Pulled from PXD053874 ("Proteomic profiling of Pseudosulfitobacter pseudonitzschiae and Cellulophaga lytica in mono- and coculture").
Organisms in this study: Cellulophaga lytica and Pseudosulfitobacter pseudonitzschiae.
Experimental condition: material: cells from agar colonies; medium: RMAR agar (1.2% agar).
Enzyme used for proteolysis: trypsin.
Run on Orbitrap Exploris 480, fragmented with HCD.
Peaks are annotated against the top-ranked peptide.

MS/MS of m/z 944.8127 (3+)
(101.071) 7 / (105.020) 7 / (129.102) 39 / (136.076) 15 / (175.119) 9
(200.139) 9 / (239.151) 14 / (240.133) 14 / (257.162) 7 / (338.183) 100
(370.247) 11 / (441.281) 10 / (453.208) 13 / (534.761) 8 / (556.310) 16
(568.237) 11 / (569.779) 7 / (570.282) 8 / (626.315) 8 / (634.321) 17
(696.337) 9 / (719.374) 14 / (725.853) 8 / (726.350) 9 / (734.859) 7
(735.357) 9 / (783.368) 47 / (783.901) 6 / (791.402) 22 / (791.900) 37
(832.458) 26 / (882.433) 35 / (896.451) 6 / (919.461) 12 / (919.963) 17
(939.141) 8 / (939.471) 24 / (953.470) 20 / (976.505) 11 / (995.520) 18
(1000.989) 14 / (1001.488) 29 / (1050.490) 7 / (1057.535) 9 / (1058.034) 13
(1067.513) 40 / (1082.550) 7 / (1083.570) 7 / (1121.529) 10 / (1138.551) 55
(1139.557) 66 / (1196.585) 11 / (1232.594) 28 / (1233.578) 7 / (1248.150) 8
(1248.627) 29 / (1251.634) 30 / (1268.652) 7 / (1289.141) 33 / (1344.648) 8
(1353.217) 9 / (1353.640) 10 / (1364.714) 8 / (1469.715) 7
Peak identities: 175.119 is y1 +R | 338.183 is y2 +Y | 453.208 is y3 +D | 568.237 is y4 +D | 696.337 is y5 +K | 783.368 is y6 +S | 882.433 is y7 +V | 953.470 is y8 +A | 1067.513 is y9 +N | 1138.551 is y10 +A | 569.779 is y10++ | 1251.634 is y11 +L | 1364.714 is y12 +L | 919.461 is y17++ | 1000.989 is y18++ +Y | 1057.535 is y19++ +L | 257.162 is b2 +KQ | 370.247 is b3 +L | 441.281 is b4 +A | 556.310 is b5 +D | 719.374 is b6 +Y | 832.458 is b7 +L | 995.520 is b8 +Y | 1082.550 is b9 +S | 634.321 is b11++ +NA | 734.859 is b13++ +SN | 791.402 is b14++ +L | 1050.490 is y9-NH3 | 1121.529 is y10-NH3 | 239.151 is b2-H2O | 240.133 is b2-NH3 | 725.853 is b13-H2O++ | 726.350 is b13-NH3++ | 939.141 is prec-NH3+++ | 101.071 is immonium Q | 136.076 is immonium Y | 570.282 is y10++ M+1 | 735.357 is b13++ M+1 | 791.900 is b14++ M+1 | 919.963 is y17++ M+1 | 939.471 is prec-NH3+++ M+1 | 1001.488 is y18++ M+1 | 1058.034 is y19++ M+1 | 1139.557 is y10 M+1
Top candidate: KQLADYLYSNASNLLANAVSKDDYR, firm
Formula: C124H194N34O42; Monoisotopic mass: 2831.4090 Da; Mass error: +2.6 ppm; Bond coverage: 21 of 24; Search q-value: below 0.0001; Source protein: Uncharacterized protein (Celly_2654, F0R9X6); Taxon: Cellulophaga lytica; Measured neutral mass: 2831.416 Da; Residues the ladder does not order: K1-Q2, N10-A11, S12-N13